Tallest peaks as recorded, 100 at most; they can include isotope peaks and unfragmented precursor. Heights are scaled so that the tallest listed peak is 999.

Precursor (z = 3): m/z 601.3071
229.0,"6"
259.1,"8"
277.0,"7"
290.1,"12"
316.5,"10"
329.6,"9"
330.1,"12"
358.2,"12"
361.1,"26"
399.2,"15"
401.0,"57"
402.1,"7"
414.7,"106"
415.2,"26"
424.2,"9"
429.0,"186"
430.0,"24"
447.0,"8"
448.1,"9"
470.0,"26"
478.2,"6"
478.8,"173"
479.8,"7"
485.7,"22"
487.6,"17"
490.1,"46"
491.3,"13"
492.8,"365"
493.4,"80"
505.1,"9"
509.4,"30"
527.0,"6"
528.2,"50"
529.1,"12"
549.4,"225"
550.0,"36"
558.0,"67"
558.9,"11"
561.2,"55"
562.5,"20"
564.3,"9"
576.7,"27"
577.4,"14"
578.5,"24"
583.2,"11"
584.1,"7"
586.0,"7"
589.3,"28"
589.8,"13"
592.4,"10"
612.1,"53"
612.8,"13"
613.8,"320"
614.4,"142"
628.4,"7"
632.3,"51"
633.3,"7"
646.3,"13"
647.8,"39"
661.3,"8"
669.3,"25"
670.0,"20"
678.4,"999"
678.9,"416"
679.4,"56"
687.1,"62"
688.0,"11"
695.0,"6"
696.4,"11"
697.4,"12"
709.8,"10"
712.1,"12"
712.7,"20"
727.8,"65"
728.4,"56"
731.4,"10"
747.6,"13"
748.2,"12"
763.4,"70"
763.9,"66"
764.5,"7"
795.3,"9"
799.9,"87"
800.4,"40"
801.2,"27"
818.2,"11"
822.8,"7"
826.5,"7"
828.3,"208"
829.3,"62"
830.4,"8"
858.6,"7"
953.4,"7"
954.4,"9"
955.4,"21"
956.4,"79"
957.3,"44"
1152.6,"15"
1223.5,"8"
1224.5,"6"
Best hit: EFAVEEIRPVAAEADR
P(correct): 0.99
Mods: none | Calculated mass: 1800.9006 Da | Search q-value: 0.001 | Protein's organism: Halobacterium salinarum | Measured neutral mass: 1800.899 Da | Residues the ladder does not order: E1-F2, P9-V10, A14-R16
Fragment ions: 361.1 is y3 | 414.7 is y8++ | 429.0 is b4-H2O | 430.0 is b4-H2O isotope | 478.8 is b8-H2O++ | 485.7 is y13+++ | 490.1 is y4 | 491.3 is y4 isotope | 492.8 is y9++ | 509.4 is y14+++ | 549.4 is y10++ | 561.2 is y5 | 613.8 is y11++ | 632.3 is y6 | 633.3 is y6 isotope | 647.8 is b12-H2O++ | 678.4 is y12++ | 727.8 is y13++ | 763.4 is y14++ | 800.4 is b7-H2O | 828.3 is y8 | 829.3 is y8 isotope | 956.4 is b8-H2O | 957.3 is b8-H2O isotope

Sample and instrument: Species in the dataset: Halobacterium salinarum and Homo sapiens. The study monitors systematic precursor mass shifts in high-resolution LC-MS/MS proteomics data, using tryptic digests of Halobacterium salinarum NRC-1 lysates, including a gas vesicle-depleted lysate, and human lung adenocarcinoma cell line lysates. This run is a gas vesicle-depleted lysate of H. salinarum NRC-1. Sample details: strain: NRC-1; material: gas vesicle-depleted cell lysate; medium: complex Halobacterium medium with trace metals (CM+). Cleaved with trypsin. Instrument: LTQ Orbitrap (fragmentation by CID). Expect fragment mass errors of up to 0.5 m/z.